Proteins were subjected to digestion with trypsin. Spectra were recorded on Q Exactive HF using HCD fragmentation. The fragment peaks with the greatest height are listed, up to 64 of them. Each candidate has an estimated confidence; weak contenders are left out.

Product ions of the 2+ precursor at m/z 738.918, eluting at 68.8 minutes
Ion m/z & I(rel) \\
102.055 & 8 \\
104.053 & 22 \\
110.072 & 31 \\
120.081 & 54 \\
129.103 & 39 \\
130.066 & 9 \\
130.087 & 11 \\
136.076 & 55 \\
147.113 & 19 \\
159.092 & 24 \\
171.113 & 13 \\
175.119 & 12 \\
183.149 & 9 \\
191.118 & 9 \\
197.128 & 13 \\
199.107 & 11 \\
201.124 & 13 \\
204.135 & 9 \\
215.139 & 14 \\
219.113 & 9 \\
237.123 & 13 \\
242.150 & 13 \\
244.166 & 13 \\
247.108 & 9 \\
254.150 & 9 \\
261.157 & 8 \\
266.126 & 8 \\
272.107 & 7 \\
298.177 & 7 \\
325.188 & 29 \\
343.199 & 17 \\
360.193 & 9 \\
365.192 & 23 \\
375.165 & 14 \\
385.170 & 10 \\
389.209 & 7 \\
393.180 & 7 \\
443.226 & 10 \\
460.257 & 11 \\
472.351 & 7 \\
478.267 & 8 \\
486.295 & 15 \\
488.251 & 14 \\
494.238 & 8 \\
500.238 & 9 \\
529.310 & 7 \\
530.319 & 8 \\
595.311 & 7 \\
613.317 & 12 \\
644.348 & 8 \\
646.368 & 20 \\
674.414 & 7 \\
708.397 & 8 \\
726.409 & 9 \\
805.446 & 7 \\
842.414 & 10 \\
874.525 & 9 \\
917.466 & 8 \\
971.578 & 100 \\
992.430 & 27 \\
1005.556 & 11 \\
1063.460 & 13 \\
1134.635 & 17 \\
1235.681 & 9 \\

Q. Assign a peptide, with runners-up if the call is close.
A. {"AGLTYPSISDLIVK": "99%"}

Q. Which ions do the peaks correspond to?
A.
971.578	y9
136.076	imm Y
129.103	y1-H2O
325.188	b4-H2O
147.113	y1
1134.635	y10
343.199	b4
486.295	y9++
488.251	b5-H2O
242.150	b3
613.317	int PSISDL
130.087	y1-NH3
1235.681	y11
500.238	int PSISD
874.525	y8
674.414	y6
472.351	y4
298.177	int PSI

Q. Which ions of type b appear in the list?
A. b3 and b4.

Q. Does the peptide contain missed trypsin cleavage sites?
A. Zero.